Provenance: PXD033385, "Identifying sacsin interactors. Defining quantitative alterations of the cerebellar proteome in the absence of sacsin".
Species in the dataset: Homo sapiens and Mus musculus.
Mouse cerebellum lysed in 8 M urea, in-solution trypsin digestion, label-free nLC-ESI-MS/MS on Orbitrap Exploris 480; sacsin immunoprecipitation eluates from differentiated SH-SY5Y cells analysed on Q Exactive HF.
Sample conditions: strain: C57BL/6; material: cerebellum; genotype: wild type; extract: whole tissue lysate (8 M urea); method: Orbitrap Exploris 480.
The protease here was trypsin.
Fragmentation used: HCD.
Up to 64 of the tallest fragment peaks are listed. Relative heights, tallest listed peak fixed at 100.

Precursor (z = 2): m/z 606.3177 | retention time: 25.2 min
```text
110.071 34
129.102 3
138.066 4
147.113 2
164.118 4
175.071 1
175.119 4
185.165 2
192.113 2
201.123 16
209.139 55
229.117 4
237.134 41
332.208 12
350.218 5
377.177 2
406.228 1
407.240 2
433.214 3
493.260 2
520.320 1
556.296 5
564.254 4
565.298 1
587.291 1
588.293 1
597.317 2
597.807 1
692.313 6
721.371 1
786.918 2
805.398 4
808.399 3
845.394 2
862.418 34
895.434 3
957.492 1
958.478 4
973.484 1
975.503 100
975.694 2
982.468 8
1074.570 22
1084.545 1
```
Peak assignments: 175.119 (y1) | 433.214 (y4) | 564.254 (y5) | 692.313 (y6) | 805.398 (y7) | 862.418 (y8) | 975.503 (y9) | 1074.570 (y10) | 237.134 (b2) | 350.218 (b3) | 407.240 (b4) | 520.320 (b5) | 845.394 (y8-NH3) | 957.492 (y9-H2O) | 958.478 (y9-NH3) | 332.208 (b3-H2O) | 209.139 (a2) | 597.317 (precursor-H2O++) | 597.807 (precursor-NH3++) | 110.071 (H immonium)
Interpretation: HVIGLQMGSNR (0.99)
PTMs: none
Formula: C50H86N18O15S
Monoisotopic mass: 1210.6241 Da
Error: -2.7 ppm
Matched intensity: 82%
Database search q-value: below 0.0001
Order not shown by the fragments: G8-N10
Likely also present: DLSSSDLSTASK (2+), giving 147.113 (y1) | 229.117 (b2) | 406.228 (y4) | 493.260 (y5) | 721.371 (y7) | 808.399 (y8) | 895.434 (y9) | 982.468 (y10)